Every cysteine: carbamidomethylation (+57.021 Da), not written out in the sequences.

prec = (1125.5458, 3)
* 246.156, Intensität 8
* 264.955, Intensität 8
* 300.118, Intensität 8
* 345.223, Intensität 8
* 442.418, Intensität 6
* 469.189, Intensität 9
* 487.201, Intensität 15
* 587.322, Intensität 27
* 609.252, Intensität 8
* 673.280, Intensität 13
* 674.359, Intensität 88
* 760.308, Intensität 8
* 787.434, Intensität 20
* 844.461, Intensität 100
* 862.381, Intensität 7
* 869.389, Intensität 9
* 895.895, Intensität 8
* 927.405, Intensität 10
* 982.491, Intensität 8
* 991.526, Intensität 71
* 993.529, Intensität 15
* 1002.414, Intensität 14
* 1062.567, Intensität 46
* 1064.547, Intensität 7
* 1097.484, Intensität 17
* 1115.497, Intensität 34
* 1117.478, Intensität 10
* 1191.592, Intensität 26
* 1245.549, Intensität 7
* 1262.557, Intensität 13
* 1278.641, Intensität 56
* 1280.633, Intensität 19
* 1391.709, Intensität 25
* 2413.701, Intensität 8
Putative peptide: EVEEWSQNIFSGFSTELLSEAFGISNQVAR [99%]
Calculated monoisotopic mass: 3373.6103 Da; Error: +1.6 ppm; Matched intensity: 82%; Protein: Glutelin type-A 2 (GLUA2, P07730); Residues whose order the peaks leave open: E1-E4, Q7-N8, S11-L17, N26-Q27, A29-R30
Peak assignments:
* 246.156, Intensität 8 "y2"
* 264.955, Intensität 8 "n/a"
* 300.118, Intensität 8 "n/a"
* 345.223, Intensität 8 "y3"
* 442.418, Intensität 6 "n/a"
* 469.189, Intensität 9 "b4-H2O"
* 487.201, Intensität 15 "b4"
* 587.322, Intensität 27 "y5"
* 609.252, Intensität 8 "n/a"
* 673.280, Intensität 13 "b5"
* 674.359, Intensität 88 "y6"
* 760.308, Intensität 8 "b6"
* 787.434, Intensität 20 "y7"
* 844.461, Intensität 100 "y8"
* 862.381, Intensität 7 "n/a"
* 869.389, Intensität 9 "n/a"
* 895.895, Intensität 8 "n/a"
* 927.405, Intensität 10 "n/a"
* 982.491, Intensität 8 "n/a"
* 991.526, Intensität 71 "y9"
* 993.529, Intensität 15 "n/a"
* 1002.414, Intensität 14 "b8"
* 1062.567, Intensität 46 "y10"
* 1064.547, Intensität 7 "n/a"
* 1097.484, Intensität 17 "b9-H2O"
* 1115.497, Intensität 34 "b9"
* 1117.478, Intensität 10 "n/a"
* 1191.592, Intensität 26 "y11"
* 1245.549, Intensität 7 "b10-NH3"
* 1262.557, Intensität 13 "b10"
* 1278.641, Intensität 56 "y12"
* 1280.633, Intensität 19 "n/a"
* 1391.709, Intensität 25 "y13"
* 2413.701, Intensität 8 "n/a"

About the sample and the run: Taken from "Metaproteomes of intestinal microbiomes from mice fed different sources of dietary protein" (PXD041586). Conditions of this sample: strain: C57BL/6J; material: feces; treatment: 20% casein protein diet. Protease used: trypsin. Spectra were acquired by HCD fragmentation; the instrument was Q Exactive HF.